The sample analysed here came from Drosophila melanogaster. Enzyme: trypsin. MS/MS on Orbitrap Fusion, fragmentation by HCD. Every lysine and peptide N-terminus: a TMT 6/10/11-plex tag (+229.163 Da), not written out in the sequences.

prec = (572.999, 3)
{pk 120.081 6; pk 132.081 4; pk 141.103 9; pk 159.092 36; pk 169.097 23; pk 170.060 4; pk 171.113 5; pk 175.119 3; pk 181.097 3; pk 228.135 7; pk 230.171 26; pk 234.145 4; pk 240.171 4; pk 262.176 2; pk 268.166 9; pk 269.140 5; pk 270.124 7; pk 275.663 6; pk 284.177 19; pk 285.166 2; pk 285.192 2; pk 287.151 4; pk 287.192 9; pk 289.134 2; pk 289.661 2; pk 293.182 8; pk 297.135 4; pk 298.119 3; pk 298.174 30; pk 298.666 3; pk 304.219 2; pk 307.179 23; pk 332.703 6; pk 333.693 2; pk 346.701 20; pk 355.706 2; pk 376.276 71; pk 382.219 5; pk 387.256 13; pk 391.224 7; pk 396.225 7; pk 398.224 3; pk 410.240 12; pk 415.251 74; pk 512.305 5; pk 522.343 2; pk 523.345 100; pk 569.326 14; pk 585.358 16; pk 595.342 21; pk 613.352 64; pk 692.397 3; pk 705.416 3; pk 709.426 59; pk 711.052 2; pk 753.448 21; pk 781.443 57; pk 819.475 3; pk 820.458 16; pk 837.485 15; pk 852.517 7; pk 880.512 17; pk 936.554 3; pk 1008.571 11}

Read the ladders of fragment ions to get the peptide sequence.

Charge 3+ and m/z 572.999 put the neutral mass of the precursor at 1715.975 Da.

In the y series, reading runs from the C-terminus and begins at water plus a proton (19.018):
y1 376.276: +357.258 = K(+229.16)
y2 523.345: +147.069 = F
y3 709.426: +186.081 = W
y4 837.485: +128.059 = Q
y5 936.554: +99.069 = V
Last y -> MH+ (whole peptide): 780.43 = an unresolved gap

For the b series, read from the N-terminus and start from a proton (1.007):
b1 287.192: +286.185 = G with the terminal +229.16
b2 415.251: +128.059 = Q
b3 512.305: +97.054 = P
b4 613.352: +101.047 = T
b6 781.443: +168.091 = a gap that may be A + P (this step gives no order)
b7 880.512: +99.069 = V
b8 1008.571: +128.059 = Q
From the last b ion to the whole peptide (MH+ - H2O): 690.40 = an unresolved gap

These steps get as far as GQPT[168.091 Da]VQWFK, leaving the gaps open.

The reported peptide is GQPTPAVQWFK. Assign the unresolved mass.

- PA: calculated 168.090, observed 168.091
The whole peptide comes to 1715.976 Da, against 1715.975 measured.

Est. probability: 99%
Explained peaks:
120.081 immonium F
141.103 int. PA-CO
159.092 immonium W
169.097 int. PA
171.113 int. AV
228.135 int. VQ
230.171 whole tag
262.176 y(2)(2+)
268.166 int. PAV
287.192 b(1)
346.701 y(3)-NH3(2+)
376.276 y(1)
387.256 a(2)
396.225 int. PAVQ
398.224 b(2)-NH3
415.251 b(2)
512.305 b(3)
523.345 y(2)
585.358 a(4)
595.342 b(4)-H2O
613.352 b(4)
692.397 b(5)-H2O
709.426 y(3)
753.448 a(6)
781.443 b(6)
819.475 y(4)-H2O
820.458 y(4)-NH3
837.485 y(4)
852.517 a(7)
880.512 b(7)
936.554 y(5)
1008.571 b(8)